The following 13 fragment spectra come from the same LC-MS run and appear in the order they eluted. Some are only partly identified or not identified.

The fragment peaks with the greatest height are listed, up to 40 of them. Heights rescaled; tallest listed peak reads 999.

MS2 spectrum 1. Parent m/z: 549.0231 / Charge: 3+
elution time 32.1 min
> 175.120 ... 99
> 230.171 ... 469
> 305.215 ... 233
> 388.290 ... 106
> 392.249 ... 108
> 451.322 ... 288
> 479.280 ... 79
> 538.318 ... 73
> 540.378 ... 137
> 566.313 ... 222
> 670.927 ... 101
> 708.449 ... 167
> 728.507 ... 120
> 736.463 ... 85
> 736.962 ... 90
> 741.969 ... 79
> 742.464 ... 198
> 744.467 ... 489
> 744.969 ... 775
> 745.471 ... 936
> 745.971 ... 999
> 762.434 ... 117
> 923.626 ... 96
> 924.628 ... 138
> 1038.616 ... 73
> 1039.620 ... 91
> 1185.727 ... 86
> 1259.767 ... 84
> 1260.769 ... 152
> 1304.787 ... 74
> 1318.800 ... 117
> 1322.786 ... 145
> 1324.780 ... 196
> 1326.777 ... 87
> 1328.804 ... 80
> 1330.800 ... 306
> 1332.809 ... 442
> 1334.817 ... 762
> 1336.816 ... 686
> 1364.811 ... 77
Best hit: [TMTpro]-SSSPVK[TMTpro]K[TMTpro] - 0.90
Modified residues: a TMTpro tag on the N-terminus, a TMTpro tag on K6 and a TMTpro tag on K7 | Observed mass: 1644.047 Da
Peak annotations: 305.215 whole tag; 392.249 b1; 451.322 y1; 479.280 b2; 538.318 a3; 540.378 y4++; 566.313 b3; 762.434 b5

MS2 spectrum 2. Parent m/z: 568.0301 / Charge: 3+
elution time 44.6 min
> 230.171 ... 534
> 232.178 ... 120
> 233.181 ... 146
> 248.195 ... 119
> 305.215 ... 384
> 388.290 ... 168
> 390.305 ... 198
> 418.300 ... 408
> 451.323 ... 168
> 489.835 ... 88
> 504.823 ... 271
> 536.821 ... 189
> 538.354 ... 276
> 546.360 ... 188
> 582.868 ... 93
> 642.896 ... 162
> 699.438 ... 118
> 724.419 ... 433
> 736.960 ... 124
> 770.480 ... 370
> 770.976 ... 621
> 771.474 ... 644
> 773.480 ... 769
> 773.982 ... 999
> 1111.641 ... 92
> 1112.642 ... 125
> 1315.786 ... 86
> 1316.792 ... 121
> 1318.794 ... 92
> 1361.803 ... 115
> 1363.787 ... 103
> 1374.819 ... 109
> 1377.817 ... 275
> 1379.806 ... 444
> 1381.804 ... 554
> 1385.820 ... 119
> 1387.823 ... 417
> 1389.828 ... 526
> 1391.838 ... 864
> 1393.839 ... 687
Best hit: [TMTpro]-IQK[TMTpro]GESK[TMTpro] - 0.98
Modified residues: a TMTpro tag on the N-terminus, a TMTpro tag on K3 and a TMTpro tag on K7 | Observed mass: 1701.068 Da
Peak annotations: 305.215 whole tag; 390.305 a1; 418.300 b1; 451.323 y1; 489.835 b3++; 538.354 y2; 546.360 b2; 582.868 b5++; 642.896 y6++; 724.419 y4

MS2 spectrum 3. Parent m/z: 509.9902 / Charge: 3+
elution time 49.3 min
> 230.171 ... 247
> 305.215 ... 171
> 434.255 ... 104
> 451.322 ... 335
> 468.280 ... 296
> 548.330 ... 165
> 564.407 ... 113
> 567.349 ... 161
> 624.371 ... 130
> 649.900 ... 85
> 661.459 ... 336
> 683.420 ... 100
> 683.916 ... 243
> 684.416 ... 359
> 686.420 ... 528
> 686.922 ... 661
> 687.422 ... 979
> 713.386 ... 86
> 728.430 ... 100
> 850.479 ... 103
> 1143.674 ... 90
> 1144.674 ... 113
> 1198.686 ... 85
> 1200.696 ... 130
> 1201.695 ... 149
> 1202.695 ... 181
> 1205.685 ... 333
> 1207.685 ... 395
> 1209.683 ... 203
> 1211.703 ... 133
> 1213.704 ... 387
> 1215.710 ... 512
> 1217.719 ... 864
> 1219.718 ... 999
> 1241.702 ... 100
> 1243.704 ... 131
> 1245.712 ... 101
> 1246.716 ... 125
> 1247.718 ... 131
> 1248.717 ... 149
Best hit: [TMTpro]-YVGSRPIK[TMTpro] - 0.90
Modified residues: a TMTpro tag on the N-terminus and a TMTpro tag on K8 | Observed mass: 1526.949 Da
Peak annotations: 305.215 whole tag; 434.255 b5++; 451.322 y1; 468.280 b1; 564.407 y2; 567.349 b2; 624.371 b3; 661.459 y3; 850.479 b5-NH3

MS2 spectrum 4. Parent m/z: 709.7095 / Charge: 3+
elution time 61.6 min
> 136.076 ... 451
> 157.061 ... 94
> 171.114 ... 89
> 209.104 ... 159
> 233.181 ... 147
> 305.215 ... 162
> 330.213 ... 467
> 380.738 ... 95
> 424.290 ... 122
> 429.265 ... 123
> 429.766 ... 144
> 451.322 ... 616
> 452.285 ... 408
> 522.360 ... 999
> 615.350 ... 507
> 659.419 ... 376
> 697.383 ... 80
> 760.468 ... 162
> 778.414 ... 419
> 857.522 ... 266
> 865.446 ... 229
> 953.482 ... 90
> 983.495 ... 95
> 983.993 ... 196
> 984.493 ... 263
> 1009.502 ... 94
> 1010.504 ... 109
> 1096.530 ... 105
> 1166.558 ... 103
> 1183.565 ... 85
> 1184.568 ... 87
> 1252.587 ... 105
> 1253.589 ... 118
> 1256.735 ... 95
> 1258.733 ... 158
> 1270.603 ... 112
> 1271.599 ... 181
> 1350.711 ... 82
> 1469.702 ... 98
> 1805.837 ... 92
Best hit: [TMTpro]-FYYSSGSSSPTHAK[TMTpro] - 0.99
Modified residues: a TMTpro tag on the N-terminus and a TMTpro tag on K14 | Observed mass: 2126.107 Da
Peak annotations: 136.076 imm. Y; 209.104 internal-HA; 305.215 whole tag; 330.213 y3++; 380.738 y4++; 424.290 a1; 429.265 y5++; 451.322 y1; 452.285 b1; 522.360 y2; 615.350 b2; 659.419 y3; 760.468 y4; 778.414 b3; 857.522 y5; 865.446 b4; 1009.502 b6; 1010.504 b6 M+1; 1096.530 b7; 1183.565 b8; 1184.568 b8 M+1; 1252.587 b9-H2O; 1253.589 b9-H2O M+1; 1270.603 b9

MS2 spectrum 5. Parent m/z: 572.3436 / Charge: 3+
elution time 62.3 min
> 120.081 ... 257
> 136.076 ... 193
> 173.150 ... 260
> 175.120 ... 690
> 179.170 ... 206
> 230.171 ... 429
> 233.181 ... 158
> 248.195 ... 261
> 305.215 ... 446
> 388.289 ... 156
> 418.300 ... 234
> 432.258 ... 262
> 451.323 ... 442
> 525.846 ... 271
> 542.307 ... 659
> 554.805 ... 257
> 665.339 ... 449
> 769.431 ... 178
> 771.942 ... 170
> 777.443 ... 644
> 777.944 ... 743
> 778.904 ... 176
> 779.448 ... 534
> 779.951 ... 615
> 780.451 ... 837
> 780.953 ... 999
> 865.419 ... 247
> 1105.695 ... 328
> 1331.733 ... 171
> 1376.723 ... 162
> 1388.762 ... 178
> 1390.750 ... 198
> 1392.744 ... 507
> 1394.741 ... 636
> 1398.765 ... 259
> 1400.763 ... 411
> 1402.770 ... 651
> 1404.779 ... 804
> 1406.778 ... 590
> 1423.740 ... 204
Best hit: [TMTpro]-LK[TMTpro]AEFQTNR - 0.90
Modified residues: a TMTpro tag on the N-terminus and a TMTpro tag on K2 | Observed mass: 1714.009 Da
Peak annotations: 120.081 imm. F; 175.120 y1; 305.215 whole tag; 418.300 b1; 525.846 b4++; 665.339 y5; 865.419 y7

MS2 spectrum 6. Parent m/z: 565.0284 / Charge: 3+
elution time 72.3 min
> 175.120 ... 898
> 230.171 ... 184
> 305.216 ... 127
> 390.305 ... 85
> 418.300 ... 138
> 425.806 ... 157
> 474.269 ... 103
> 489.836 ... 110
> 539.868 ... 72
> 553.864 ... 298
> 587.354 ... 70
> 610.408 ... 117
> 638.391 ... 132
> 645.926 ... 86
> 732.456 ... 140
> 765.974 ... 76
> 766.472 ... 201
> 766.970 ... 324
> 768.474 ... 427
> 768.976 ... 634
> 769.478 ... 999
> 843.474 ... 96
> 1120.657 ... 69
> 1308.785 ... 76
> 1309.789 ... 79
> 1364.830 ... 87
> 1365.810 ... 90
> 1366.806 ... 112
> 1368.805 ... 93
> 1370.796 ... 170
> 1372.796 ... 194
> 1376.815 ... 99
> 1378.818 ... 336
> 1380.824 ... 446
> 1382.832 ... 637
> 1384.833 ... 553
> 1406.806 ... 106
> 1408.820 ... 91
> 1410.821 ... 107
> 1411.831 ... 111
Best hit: [TMTpro]-IK[TMTpro]QQIALDR - 0.99
Modified residues: a TMTpro tag on the N-terminus and a TMTpro tag on K2 | Observed mass: 1692.063 Da
Peak annotations: 175.120 y1; 305.216 whole tag; 390.305 a1; 418.300 b1; 425.806 b2++; 474.269 y4; 489.836 b3++; 553.864 b4++; 587.354 y5; 610.408 b5++; 638.391 y8++; 645.926 b6++; 843.474 y7

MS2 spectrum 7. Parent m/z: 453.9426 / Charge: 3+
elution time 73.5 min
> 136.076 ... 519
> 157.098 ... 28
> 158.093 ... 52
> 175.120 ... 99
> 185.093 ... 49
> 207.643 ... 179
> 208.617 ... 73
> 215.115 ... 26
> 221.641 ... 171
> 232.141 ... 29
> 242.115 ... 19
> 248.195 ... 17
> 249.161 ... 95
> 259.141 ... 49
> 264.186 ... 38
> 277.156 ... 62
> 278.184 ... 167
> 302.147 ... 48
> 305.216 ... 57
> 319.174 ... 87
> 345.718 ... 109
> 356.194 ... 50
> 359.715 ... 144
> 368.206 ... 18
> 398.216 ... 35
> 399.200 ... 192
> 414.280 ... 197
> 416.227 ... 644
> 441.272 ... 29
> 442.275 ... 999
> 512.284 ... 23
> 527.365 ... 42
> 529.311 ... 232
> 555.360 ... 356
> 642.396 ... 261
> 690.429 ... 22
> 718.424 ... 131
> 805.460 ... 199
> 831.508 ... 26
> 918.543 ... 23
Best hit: [TMTpro]-HIYLLPSGR - 0.99
Modified residues: a TMTpro tag on the N-terminus | Observed mass: 1358.806 Da
Peak annotations: 136.076 imm. Y; 157.098 internal-PS-CO; 158.093 y1-NH3; 175.120 y1; 185.093 internal-PS; 208.617 y4++; 215.115 y2-NH3; 221.641 b1++; 232.141 y2; 242.115 internal-PSG; 249.161 internal-IY-CO; 277.156 internal-IY; 278.184 b2++; 302.147 y3-NH3; 305.216 whole tag; 319.174 y3; 359.715 b3++; 398.216 y4-H2O; 399.200 y4-NH3; 414.280 a1; 416.227 y4; 442.275 b1; 512.284 y5-NH3; 527.365 a2; 529.311 y5; 555.360 b2; 642.396 y6; 690.429 a3; 718.424 b3; 805.460 y7; 831.508 b4; 918.543 y8

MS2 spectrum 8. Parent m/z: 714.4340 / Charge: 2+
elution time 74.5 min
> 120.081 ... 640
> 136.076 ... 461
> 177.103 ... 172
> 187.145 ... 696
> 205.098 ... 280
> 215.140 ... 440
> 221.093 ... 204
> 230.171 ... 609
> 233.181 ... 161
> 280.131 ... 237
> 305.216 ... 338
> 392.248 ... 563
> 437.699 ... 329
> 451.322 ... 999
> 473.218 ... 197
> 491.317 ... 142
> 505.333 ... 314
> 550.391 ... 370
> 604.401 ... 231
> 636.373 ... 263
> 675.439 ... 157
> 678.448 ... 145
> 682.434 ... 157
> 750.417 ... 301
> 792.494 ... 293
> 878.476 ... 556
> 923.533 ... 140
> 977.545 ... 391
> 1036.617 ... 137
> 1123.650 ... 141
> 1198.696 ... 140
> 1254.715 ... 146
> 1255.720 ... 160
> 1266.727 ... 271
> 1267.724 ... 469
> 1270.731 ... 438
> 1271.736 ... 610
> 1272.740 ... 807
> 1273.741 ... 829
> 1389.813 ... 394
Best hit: [TMTpro]-SLMNQVK[TMTpro] - 0.90 or [TMTpro]-SVLANGMK[TMTpro] - 0.10
The fragments do not clearly separate these candidates.
Modified residues: a TMTpro tag on the N-terminus and a TMTpro tag on K7 | Observed mass: 1426.853 Da
Peak annotations, assuming the first: 305.216 whole tag; 392.248 b1; 451.322 y1; 473.218 internal-MNQV; 505.333 b2; 550.391 y2; 636.373 b3; 678.448 y3; 750.417 b4; 792.494 y4; 878.476 b5; 923.533 y5; 977.545 b6; 1036.617 y6

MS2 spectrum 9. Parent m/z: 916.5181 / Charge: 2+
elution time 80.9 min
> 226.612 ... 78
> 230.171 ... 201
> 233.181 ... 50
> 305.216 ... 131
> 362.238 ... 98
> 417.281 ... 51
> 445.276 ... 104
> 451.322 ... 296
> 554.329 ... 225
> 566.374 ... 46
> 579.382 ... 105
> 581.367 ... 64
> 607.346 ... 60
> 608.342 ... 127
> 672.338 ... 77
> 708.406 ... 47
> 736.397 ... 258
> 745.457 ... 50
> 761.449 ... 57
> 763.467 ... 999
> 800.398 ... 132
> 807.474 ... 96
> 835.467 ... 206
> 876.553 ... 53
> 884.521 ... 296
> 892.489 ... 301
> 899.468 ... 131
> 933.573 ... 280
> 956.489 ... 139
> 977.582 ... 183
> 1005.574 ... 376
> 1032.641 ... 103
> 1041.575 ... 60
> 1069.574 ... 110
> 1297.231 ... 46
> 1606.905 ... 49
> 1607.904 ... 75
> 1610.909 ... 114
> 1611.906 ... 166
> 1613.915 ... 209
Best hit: [TMTpro]-GM[Oxidation]YQVGLPSQK[TMTpro] - 0.99
Modified residues: a TMTpro tag on the N-terminus, oxidation on M2 and a TMTpro tag on K11 | Observed mass: 1831.022 Da
Peak annotations: 305.216 whole tag; 362.238 b1; 445.276 b2-CH4SO; 451.322 y1; 579.382 y2; 608.342 b3-CH4SO; 672.338 b3; 736.397 b4-CH4SO; 745.457 y4-H2O; 763.467 y4; 800.398 b4; 835.467 b5-CH4SO; 876.553 y5; 884.521 parent-CH4SO++; 892.489 b6-CH4SO; 899.468 b5; 933.573 y6; 956.489 b6; 1005.574 b7-CH4SO; 1032.641 y7; 1041.575 a7; 1069.574 b7

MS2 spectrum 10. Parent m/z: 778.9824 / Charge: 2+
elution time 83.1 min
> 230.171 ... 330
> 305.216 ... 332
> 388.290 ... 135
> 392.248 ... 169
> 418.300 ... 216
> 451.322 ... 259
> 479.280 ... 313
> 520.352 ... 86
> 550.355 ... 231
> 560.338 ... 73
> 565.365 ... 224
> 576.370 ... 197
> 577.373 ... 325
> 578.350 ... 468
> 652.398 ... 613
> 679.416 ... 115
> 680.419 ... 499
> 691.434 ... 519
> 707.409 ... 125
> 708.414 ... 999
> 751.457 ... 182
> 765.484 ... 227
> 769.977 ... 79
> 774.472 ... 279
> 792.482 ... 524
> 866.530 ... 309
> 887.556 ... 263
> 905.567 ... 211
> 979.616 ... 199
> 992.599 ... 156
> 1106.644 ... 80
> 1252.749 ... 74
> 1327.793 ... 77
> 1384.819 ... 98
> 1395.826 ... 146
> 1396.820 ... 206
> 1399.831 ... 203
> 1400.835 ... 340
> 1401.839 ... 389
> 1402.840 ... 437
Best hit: [TMTpro]-SSVLTISNK[TMTpro] - 0.99
Modified residues: a TMTpro tag on the N-terminus and a TMTpro tag on K9 | Observed mass: 1555.950 Da
Peak annotations: 305.216 whole tag; 392.248 b1; 451.322 y1; 479.280 b2; 550.355 a3; 560.338 b3-H2O; 565.365 y2; 578.350 b3; 652.398 y3; 691.434 b4; 765.484 y4; 769.977 parent-H2O++; 774.472 b5-H2O; 792.482 b5; 866.530 y5; 887.556 b6-H2O; 905.567 b6; 979.616 y6; 992.599 b7; 1106.644 b8

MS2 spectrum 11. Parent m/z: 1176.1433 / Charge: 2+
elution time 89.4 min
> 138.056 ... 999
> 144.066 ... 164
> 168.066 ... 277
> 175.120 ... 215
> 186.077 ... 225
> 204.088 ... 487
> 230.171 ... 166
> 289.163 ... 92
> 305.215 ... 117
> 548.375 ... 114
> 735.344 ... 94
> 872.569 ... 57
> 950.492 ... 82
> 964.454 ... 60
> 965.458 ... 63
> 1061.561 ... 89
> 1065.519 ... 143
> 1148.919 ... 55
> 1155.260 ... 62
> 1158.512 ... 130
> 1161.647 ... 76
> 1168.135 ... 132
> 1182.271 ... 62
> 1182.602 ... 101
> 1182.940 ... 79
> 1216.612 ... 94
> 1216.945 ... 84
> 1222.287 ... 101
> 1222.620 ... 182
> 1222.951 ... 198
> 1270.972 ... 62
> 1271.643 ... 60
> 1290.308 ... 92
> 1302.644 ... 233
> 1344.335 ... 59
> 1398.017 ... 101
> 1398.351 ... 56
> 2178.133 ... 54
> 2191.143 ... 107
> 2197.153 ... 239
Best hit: [TMTpro]-FEK[TMTpro]NFITQGPYENR - 0.90
Modified residues: a TMTpro tag on the N-terminus and a TMTpro tag on K3 | Observed mass: 2350.272 Da
Peak annotations: 175.120 y1; 289.163 y2; 305.215 whole tag; 735.344 y6; 964.454 y8; 965.458 y8 M+1

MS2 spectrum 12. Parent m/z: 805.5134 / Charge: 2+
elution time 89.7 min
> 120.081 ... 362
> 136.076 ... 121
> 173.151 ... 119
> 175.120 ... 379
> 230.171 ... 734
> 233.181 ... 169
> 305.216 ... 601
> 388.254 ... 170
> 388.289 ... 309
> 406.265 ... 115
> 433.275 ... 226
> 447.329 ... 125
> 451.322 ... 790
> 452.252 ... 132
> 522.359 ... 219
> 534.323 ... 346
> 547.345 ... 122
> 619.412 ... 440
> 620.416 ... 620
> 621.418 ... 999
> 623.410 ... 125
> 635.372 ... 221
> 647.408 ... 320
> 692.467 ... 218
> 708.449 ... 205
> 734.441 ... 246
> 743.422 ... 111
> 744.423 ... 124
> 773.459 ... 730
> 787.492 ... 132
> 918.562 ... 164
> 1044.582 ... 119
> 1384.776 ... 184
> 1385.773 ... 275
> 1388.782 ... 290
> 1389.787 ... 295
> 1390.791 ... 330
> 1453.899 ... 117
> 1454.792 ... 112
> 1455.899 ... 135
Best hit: [TMTpro]-TTQVALGLAK[TMTpro] - 0.98
Modified residues: a TMTpro tag on the N-terminus and a TMTpro tag on K10 | Observed mass: 1609.012 Da
Peak annotations: 305.216 whole tag; 406.265 b1; 451.322 y1; 522.359 y2; 635.372 b3; 692.467 y4; 734.441 b4; 918.562 b6

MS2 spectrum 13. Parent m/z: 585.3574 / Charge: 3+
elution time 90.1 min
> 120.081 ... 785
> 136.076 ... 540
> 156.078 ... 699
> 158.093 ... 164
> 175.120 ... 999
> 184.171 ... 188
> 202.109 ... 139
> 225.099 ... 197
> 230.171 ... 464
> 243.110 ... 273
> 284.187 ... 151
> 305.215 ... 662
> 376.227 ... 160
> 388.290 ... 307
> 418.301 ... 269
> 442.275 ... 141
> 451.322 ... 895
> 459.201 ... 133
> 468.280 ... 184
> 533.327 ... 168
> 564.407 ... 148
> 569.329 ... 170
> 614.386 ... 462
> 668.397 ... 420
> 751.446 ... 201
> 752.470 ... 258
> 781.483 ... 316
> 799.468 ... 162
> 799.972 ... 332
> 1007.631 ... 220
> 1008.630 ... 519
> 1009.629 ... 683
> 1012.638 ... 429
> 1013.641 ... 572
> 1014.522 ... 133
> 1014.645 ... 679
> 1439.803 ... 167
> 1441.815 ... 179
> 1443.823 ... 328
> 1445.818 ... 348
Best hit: [TMTpro]-GLVDK[TMTpro]IMVDR - 0.60 or [TMTpro]-YTVLRLMIRQR as its M+1 isotope - 0.10
The fragments do not clearly separate these candidates.
Observed mass: 1753.050 Da
Peak annotations, assuming the first: 158.093 y1-NH3; 175.120 y1; 305.215 whole tag; 533.327 y6++

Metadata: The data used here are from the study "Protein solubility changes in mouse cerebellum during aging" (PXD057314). The analysed material came from Mus musculus. Experimental condition: run type: fraction series; material: cerebellum; fraction: 20. Proteolysis: trypsin. Measured on Orbitrap Exploris 480 (HCD).